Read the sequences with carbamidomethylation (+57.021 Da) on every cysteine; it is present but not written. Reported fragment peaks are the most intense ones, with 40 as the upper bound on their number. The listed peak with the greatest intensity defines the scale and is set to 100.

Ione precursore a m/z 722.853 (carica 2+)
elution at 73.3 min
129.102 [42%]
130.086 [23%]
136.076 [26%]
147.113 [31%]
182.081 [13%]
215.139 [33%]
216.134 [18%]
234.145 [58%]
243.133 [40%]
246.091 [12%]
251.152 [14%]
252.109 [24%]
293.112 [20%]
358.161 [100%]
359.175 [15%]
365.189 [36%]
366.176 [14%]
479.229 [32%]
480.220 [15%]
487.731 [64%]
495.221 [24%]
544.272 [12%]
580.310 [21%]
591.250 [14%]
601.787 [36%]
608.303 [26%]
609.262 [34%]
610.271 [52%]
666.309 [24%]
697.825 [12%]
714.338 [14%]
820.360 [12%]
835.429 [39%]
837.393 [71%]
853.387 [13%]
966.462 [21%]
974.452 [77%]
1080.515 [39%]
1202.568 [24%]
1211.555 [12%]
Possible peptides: {"IEDIHNLMNMSK": 0.99}
Calculated mass: 1443.6850 Da
Backbone bonds with an ion: 10 of 11
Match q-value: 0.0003
Species: Trichoplusia ni
Order not shown by the fragments: N6-L7
What each peak is:
358.161 → b3
974.452 → y8
837.393 → y7
487.731 → y8²⁺
234.145 → y2
610.271 → y5
129.102 → y1-H2O
243.133 → b2
835.429 → b7
1080.515 → b9
365.189 → y3
601.787 → y10²⁺
215.139 → a2
479.229 → y4
147.113 → y1
608.303 → b5
495.221 → int EDIH
252.109 → int HN
666.309 → y11²⁺
1202.568 → y10
130.086 → y1-NH3
580.310 → a5
966.462 → b8
216.134 → y2-H2O
480.220 → int DIHN
359.175 → int NLM
714.338 → precursor-NH3²⁺
366.176 → int DIH
251.152 → int IH
1211.555 → b10
544.272 → y9²⁺
820.360 → y7-NH3
246.091 → int MN

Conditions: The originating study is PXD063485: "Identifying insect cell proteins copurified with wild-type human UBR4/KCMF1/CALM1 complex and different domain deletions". The sample derives from Trichoplusia ni. The sample: strain: High Five cells; material: purified recombinant human UBR4/KCMF1/CALM1 complex with copurified insect proteins; extract: HisTrap affinity and size-exclusion purification. Digestion enzyme: trypsin. Instrument used: Orbitrap Exploris 480. Fragmentation used: HCD.